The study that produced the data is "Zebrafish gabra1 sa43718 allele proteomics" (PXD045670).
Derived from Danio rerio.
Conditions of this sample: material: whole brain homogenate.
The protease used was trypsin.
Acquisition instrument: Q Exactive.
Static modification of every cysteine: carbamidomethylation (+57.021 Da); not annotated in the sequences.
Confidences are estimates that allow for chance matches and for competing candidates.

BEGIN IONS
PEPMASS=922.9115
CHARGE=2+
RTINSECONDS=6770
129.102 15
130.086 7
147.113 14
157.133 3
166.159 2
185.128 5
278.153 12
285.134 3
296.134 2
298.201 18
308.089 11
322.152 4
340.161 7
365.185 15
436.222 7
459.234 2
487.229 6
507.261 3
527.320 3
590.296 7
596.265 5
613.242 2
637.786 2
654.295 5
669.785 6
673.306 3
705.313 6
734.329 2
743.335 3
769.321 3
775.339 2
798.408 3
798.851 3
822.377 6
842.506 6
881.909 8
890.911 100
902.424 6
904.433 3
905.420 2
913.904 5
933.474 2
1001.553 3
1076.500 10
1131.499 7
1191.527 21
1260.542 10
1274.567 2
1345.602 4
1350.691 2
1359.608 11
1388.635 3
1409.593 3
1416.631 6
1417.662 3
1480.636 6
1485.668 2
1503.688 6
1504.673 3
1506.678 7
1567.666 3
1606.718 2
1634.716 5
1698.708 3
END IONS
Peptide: LAEQAERYDDM(ox)AASMK, 0.98
Modifications: oxidation on M11; Formula: C75H121N21O29S2; Calculated mass: 1843.8080 Da; Error: +0.2 ppm; Matched intensity: 62%; Bond coverage: 9 of 15; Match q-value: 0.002; Source protein: 14-3-3 protein beta/alpha-A (ywhaba, Q5PRD0); Location: 12-27; Observed mass: 1843.808 Da; Residues the ladder does not order: L1-A2, E3-R7, Y8-D9
Labelled peaks:
129.10  y(1)-H2O
130.09  y(1)-NH3
147.11  y(1)
157.13  a(2)
185.13  b(2)
278.15  y(2)
365.19  y(3)
436.22  y(4)
507.26  y(5)
590.30  y(6)-CH4SO
596.27  b(10)^2
654.30  y(6)
669.79  b(11)^2
769.32  y(7)
775.34  b(14)-H2O^2
798.41  b(7)
890.91  parent-CH4SO^2
913.90  parent-H2O^2
1076.50  b(9)
1191.53  b(10)
1274.57  b(11)-CH4SO
1345.60  b(12)-CH4SO
1409.59  b(12)
1416.63  b(13)-CH4SO
1480.64  b(13)
1567.67  b(14)
1634.72  b(15)-CH4SO
1698.71  b(15)